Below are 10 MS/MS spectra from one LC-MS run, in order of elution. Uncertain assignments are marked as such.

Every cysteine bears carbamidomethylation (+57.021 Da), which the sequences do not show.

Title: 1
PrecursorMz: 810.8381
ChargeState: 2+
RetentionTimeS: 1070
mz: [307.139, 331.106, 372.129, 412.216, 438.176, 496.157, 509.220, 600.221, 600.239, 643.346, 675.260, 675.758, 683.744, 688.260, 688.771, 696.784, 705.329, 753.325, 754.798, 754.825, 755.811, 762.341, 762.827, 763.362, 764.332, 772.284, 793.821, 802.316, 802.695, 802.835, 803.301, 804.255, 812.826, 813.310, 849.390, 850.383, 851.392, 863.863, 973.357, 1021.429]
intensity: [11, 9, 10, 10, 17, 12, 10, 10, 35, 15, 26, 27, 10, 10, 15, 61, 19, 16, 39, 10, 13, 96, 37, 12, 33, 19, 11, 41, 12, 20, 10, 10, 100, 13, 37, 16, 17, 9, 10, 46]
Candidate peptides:
- IDT[Dehydrated]CQGDSGGPLMCK: 35%
- ID[Dehydrated]TCQGDSGGPLMCK: 5%
Assignments for the leading candidate: 307.139 [y2], 372.129 [int. T[Dehydrated]CQ], 438.176 [y3], 600.239 [b5], 688.260 [y13-NH3(2+)], 696.784 [y13(2+)], 705.329 [y6], 762.341 [y7], 772.284 [b7], 802.316 [precursor-NH3(2+)], 849.390 [y8], 973.357 [b10], 1021.429 [y10]

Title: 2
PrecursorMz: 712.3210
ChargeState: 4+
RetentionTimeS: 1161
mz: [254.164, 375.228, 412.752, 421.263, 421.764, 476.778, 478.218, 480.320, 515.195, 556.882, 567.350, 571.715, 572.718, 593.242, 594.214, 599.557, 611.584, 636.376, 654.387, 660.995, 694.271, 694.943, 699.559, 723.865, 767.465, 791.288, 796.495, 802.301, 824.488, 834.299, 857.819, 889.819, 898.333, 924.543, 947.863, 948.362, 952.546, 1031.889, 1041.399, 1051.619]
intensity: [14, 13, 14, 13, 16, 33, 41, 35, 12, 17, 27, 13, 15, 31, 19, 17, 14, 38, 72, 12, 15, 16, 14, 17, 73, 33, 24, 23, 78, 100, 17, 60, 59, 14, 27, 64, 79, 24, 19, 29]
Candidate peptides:
- IRPISSIGQVQSYM[Oxidation]EHHCNN[Deamidated]STDR: 85%
Elemental formula: C116H184N38O42S2; Precursor mass error: -11.3 ppm; Residues the ladder does not order: I1-I4, S12-N19, S21-R24
Assignments: 375.228 [b7-H2O(2+)], 412.752 [b8(2+)], 476.778 [b9(2+)], 478.218 [y4], 480.320 [b4], 567.350 [b5], 593.242 [y5], 636.376 [b6-H2O], 654.387 [b6], 767.465 [b7], 796.495 [a8], 802.301 [y13-CH4SO(2+)], 824.488 [b8], 834.299 [y13(2+)], 889.819 [y14-NH3(2+)], 898.333 [y14(2+)], 947.863 [y15(2+)], 952.546 [b9], 1031.889 [y17-NH3(2+)], 1051.619 [b10]

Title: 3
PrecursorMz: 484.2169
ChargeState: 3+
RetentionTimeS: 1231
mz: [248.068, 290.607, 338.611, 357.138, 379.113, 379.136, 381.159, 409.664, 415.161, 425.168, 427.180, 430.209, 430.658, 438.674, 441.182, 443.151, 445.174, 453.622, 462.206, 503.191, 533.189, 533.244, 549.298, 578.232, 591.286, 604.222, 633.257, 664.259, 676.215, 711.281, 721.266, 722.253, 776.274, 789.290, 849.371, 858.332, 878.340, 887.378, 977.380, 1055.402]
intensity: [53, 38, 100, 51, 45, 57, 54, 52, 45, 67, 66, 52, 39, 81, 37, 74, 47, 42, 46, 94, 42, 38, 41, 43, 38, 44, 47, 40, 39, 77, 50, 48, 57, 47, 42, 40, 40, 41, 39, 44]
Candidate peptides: not identified

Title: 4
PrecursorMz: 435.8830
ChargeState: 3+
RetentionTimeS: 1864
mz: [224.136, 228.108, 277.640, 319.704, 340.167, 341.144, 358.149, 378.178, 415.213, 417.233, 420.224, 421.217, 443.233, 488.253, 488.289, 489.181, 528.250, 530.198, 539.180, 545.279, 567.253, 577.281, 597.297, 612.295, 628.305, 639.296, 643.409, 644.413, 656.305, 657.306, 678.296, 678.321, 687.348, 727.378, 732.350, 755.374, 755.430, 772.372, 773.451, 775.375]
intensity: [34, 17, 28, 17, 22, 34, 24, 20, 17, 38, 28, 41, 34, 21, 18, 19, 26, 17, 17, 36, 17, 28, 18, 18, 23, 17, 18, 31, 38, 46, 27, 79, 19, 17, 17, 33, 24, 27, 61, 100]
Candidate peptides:
- MGLYHGQVLCK: 30%
Assignments: 420.224 [y3], 421.217 [y7(2+)], 687.348 [y6-NH3]

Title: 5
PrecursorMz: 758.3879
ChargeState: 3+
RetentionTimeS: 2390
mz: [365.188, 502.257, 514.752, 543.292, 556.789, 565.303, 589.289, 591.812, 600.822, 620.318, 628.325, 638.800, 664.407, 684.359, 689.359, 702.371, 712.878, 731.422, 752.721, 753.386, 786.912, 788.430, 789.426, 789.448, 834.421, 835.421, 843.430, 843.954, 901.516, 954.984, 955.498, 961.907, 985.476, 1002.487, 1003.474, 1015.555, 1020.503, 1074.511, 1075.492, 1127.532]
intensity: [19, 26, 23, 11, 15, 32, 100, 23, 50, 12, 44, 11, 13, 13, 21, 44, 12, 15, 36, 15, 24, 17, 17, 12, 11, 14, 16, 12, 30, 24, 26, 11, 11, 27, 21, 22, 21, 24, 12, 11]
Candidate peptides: unknown

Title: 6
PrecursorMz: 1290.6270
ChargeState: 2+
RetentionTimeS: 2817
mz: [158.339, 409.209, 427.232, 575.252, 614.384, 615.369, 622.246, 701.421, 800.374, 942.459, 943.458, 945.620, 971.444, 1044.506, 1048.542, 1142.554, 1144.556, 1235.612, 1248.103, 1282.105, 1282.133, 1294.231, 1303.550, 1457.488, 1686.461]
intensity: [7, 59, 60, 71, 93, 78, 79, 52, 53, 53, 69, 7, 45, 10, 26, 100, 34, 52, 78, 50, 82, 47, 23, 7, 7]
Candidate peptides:
- SPLQTCLAATTSNTSSQMSPVGLTK: 60%
Assignments: 409.209 [b4-NH3], 614.384 [y6], 701.421 [y7], 800.374 [b7], 942.459 [b9], 1144.556 [b11], 1235.612 [y12], 1282.133 [precursor-NH3(2+)]

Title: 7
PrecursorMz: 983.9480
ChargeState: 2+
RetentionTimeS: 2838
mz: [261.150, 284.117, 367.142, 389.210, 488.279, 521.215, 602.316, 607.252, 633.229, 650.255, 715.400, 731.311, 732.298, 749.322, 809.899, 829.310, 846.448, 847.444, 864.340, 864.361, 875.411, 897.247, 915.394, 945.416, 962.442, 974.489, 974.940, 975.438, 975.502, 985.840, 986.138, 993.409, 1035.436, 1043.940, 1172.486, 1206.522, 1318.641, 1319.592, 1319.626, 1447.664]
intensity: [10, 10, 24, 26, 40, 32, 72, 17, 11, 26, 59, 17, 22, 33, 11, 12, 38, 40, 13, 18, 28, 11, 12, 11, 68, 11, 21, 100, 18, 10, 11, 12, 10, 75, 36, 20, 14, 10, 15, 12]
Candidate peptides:
- MSMK[Carbamyl]EVDEQMLNVQNK: 70%
- [Carbamyl]-MSMKEVDEQMLNVQNK: 15%
Assignments for the leading candidate: 261.150 [y2], 389.210 [y3], 488.279 [y4], 521.215 [b4], 602.316 [y5], 633.229 [b5-NH3], 650.255 [b5], 715.400 [y6], 731.311 [b6-H2O], 732.298 [b6-NH3], 749.322 [b6], 846.448 [y7], 847.444 [y7 isotope], 864.361 [b7], 974.489 [y8], 974.940 [precursor-H2O(2+)], 975.438 [precursor-NH3(2+)]

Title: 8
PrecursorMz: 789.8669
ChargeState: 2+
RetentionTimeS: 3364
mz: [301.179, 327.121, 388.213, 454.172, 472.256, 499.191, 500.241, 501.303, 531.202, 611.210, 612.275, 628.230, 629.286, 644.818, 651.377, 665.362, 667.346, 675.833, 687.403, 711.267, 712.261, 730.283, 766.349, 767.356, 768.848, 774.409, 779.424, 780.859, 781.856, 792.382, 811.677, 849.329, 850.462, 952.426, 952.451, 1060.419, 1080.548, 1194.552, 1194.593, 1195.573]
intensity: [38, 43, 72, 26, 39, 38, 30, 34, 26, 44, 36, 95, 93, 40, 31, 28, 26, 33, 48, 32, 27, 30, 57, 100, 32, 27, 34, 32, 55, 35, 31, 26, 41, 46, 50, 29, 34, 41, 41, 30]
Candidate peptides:
- CLQ[Ammonia-loss]NETYSVLSPGK: 70%
Assignments: 301.179 [y3], 388.213 [y4], 499.191 [b4], 501.303 [y5], 611.210 [b5-NH3], 628.230 [b5], 644.818 [y12-NH3(2+)], 687.403 [y7], 711.267 [b6-H2O], 712.261 [b6-NH3], 780.859 [precursor-H2O(2+)], 850.462 [y8], 1060.419 [b9-H2O], 1080.548 [y10], 1194.593 [y11]

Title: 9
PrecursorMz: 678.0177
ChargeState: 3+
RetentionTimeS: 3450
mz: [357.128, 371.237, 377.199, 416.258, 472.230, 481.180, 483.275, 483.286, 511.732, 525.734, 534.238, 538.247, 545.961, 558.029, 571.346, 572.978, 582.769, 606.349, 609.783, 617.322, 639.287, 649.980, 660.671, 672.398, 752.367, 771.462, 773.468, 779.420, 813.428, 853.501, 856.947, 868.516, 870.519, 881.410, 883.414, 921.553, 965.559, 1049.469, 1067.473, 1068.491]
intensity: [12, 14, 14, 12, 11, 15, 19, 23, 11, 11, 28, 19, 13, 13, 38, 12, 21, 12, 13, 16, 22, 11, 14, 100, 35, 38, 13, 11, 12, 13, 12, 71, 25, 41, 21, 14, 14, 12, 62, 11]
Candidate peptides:
- CDLHLLEEGPPVTTVLT[Dehydrated]R: 75%
- CDLHLLEEGPPVTT[Dehydrated]VLTR: 10%
Assignments for the leading candidate: 371.237 [y3], 483.286 [y9(2+)], 534.238 [b9(2+)], 571.346 [y5], 582.769 [b10(2+)], 639.287 [b5], 672.398 [y6], 752.367 [b6], 771.462 [y7], 868.516 [y8], 881.410 [b7], 965.559 [y9], 1049.469 [b9-H2O], 1067.473 [b9]

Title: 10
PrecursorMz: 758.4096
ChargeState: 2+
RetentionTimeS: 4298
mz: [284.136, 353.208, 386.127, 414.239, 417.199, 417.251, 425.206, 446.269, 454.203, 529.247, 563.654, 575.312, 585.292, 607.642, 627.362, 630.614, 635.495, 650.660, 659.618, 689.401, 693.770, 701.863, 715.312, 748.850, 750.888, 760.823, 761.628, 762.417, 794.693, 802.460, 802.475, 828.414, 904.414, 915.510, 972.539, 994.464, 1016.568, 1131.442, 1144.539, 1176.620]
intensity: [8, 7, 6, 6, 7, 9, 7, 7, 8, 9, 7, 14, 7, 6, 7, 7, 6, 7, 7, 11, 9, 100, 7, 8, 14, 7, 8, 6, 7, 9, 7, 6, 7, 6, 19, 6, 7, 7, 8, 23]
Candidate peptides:
- IPQ[Deamidated]GFGNLLEGLTR: 95%
Elemental formula: C68H110N18O21; Precursor mass error: -3.1 ppm; Residues the ladder does not order: P2-Q3, G4-F5, N7-L8, G11-R14
Assignments: 446.269 [y4], 575.312 [y5], 701.863 [y13(2+)], 828.414 [b8], 915.510 [y8], 972.539 [y9], 1176.620 [y11]

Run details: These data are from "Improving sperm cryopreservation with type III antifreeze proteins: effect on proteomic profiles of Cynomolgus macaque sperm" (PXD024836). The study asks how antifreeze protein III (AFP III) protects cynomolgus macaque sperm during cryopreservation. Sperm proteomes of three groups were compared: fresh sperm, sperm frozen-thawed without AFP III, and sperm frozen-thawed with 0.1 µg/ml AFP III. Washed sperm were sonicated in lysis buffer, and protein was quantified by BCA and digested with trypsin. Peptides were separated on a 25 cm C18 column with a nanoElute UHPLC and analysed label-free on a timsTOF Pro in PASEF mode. Sample conditions: organism: Macaca fascicularis; material: sperm. Digestion enzyme: trypsin. The instrument used was timsTOF Pro.